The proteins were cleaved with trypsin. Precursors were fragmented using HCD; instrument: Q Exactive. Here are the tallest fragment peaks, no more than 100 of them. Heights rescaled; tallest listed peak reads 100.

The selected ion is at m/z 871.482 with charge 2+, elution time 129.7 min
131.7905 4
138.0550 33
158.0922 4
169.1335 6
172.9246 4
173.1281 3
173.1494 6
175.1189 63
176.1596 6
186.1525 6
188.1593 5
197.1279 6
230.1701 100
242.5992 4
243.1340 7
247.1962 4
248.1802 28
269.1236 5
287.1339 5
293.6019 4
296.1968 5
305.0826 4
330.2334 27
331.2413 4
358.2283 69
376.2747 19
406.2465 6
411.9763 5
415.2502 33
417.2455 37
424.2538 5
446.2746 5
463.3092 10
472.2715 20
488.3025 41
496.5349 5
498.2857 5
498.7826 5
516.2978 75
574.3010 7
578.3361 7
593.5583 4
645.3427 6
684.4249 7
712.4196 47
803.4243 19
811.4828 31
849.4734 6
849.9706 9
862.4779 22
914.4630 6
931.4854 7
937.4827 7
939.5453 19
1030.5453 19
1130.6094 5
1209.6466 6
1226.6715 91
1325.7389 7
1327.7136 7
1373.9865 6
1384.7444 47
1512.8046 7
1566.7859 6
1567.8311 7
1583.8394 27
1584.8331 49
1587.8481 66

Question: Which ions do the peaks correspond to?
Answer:
y1 175.1189
y3 417.2455
y7 803.4243
y8 931.4854
y9 1030.5453
y11 1226.6715
y12 1327.7136
y13 1384.7444
b1 358.2283
b2 415.2502
b3 516.2978
b5 712.4196
b6 811.4828
b7 939.5453
y1-NH3 158.0922
y2-NH3 287.1339
y8-NH3 914.4630
y11-NH3 1209.6466
b3-H2O 498.2857
a1 330.2334
a3 488.3025
a5 684.4249
precursor-H2O 2+ 862.4779
internal PV-CO 169.1335
internal PV 197.1279
internal LE 243.1340
internal PVV 296.1968
internal PVVQ 424.2538
tag ion 230.1701

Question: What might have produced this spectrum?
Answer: [TMT6plex]-QGTPVVQGSLELER, probability 99%